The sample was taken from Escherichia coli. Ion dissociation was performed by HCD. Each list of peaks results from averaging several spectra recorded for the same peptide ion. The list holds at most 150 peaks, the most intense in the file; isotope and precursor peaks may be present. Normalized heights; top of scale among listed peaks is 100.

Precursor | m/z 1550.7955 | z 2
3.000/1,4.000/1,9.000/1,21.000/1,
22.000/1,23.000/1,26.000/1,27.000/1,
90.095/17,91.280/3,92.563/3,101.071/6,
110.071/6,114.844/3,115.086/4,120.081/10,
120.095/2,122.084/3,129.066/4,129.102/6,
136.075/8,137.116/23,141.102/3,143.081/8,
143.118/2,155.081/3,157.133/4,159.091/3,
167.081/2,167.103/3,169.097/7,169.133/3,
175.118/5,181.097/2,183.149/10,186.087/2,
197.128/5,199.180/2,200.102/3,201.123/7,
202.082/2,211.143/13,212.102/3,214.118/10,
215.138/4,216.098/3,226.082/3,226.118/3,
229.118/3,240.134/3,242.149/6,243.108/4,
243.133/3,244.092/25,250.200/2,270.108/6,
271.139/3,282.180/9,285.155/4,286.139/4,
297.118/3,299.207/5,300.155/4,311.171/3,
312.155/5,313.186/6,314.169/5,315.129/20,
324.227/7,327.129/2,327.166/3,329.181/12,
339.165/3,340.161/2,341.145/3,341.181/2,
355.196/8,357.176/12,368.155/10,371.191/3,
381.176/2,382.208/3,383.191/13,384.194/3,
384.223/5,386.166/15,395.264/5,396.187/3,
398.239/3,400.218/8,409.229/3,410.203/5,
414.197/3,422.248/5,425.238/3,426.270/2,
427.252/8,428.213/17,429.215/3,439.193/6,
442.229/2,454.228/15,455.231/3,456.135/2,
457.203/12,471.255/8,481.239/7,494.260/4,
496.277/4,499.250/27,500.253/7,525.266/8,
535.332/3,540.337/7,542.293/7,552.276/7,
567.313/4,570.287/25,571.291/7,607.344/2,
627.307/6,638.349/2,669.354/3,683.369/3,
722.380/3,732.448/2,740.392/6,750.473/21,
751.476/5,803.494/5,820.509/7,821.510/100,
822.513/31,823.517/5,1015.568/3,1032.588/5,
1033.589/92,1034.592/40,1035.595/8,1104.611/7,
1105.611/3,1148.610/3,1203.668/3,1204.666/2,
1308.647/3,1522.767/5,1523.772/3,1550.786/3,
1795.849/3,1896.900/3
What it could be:
* AGDIAAAIGLK[Label:13C(6)15N(2)]DVTTGDTLC[Carboxymethyl]DPDAPIILER[Label:13C(6)15N(4)] (prob. 99%)
PTMs: a heavy SILAC label on K11, carboxymethylation on C20 and a heavy SILAC label on R30
Elemental formula: C120[13C]12H220N28[15N]6O48S
Organism: Escherichia coli
Residues whose order the peaks leave open: A1-G2, L10-D12, T14-C20, P22-D23, P25-I26, E29-R30
Peak identities: y_2 314.169; y_3 427.252; y_4 540.337; y_6 750.473; y_7 821.510; y_9 1033.589; y_10 1148.610; b_2 129.066; b_3 244.092; b_4 357.176; b_5 428.213; b_6 499.250; b_7 570.287; b_8 683.369; b_9 740.392; b_12 1104.611; b_13 1203.668; y_7-H2O 803.494; b_3-H2O 226.082; b_4-H2O 339.165; b_5-H2O 410.203; b_6-H2O 481.239; b_7-H2O 552.276; b_9-H2O 722.380; a_2 101.071; a_3 216.098; a_4 329.181; a_5 400.218; a_6 471.255; a_7 542.293; p(2+) 1550.786; internal AA-CO 115.086; internal AP-CO 141.102; internal AA 143.081; internal AP 169.097; internal PI-CO 183.149; internal TL-H2O 197.128; internal VT 201.123; internal PI 211.143; internal AAA 214.118; internal TL 215.138; internal DI 229.118; internal AIG 242.149; internal LE 243.133; internal LK[Label:13C(6)15N(2)] 250.200; internal API 282.180; internal GDI 286.139; internal DIA 300.155; internal AAIG 313.186; internal PII 324.227; internal DIAA 371.191; internal PDAP 381.176; internal APII 395.264; internal GLK[Label:13C(6)15N(2)]D 422.248; internal PDAPI 494.260; internal PDAPII 607.344; b_5 iso1 429.215; b_6 iso1 500.253; b_7 iso1 571.291; y_6 iso1 751.476; y_7 iso1 822.513; y_7 iso2 823.517; y_9 iso1 1034.592; y_9 iso2 1035.595; b_12 iso1 1105.611; b_13 iso1 1204.666